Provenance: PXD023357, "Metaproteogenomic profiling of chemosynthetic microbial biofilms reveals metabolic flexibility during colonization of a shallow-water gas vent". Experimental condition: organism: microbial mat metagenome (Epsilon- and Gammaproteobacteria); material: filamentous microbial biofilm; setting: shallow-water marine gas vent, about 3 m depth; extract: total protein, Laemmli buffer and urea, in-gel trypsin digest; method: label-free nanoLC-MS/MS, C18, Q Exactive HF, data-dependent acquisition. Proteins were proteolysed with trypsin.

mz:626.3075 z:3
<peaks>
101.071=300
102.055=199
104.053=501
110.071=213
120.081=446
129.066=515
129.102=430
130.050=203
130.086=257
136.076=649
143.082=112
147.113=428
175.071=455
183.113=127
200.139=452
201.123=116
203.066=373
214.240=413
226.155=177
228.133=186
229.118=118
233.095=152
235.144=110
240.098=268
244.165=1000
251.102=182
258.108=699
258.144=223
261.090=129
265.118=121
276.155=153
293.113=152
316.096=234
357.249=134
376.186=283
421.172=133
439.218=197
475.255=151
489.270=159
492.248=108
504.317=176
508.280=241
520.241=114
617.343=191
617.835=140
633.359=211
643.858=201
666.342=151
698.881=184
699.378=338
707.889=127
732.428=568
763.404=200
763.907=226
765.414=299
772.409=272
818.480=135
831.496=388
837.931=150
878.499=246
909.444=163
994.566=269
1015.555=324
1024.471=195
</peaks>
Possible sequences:
1. DSMEQSALHIVNIYEK | 0.99
Elemental formula: C81H129N21O28S | Calculated monoisotopic mass: 1875.9037 Da | Error: -1.6 ppm | Intensity explained: 45% | Bonds covered: 11 of 15 | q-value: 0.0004 | Neutral mass: 1875.901 Da | Order not shown by the fragments: D1-S2, S6-L8, N12-I13
Interpreted peaks: immonium Q at 101.071, immonium E at 102.055, immonium M at 104.053, immonium H at 110.071, y1-H2O at 129.102, y1-NH3 at 130.086, immonium Y at 136.076, y1 at 147.113, a2 at 175.071, b2 at 203.066, y2-H2O at 258.144, y2 at 276.155, b3-H2O at 316.096, y3 at 439.218, y8++ at 508.280, y11++ at 643.858, y5 at 666.342, y12-H2O++ at 698.881, y12-NH3++ at 699.378, y12++ at 707.889, y13-H2O++ at 763.404, y13-H2O++ isotope at 763.907, y6 at 765.414, y13++ at 772.409, y14++ at 837.931, y7 at 878.499, y8 at 1015.555
Likely interfering peptide: GAEYVVEFIPK (2+, m/z 626.33): b2 at 129.066, y2 at 244.165, b3 at 258.108, y3 at 357.249, b4 at 421.172, y4 at 504.317, b5 at 520.241, y5 at 633.359, y6 at 732.428, y7 at 831.496, y8 at 994.566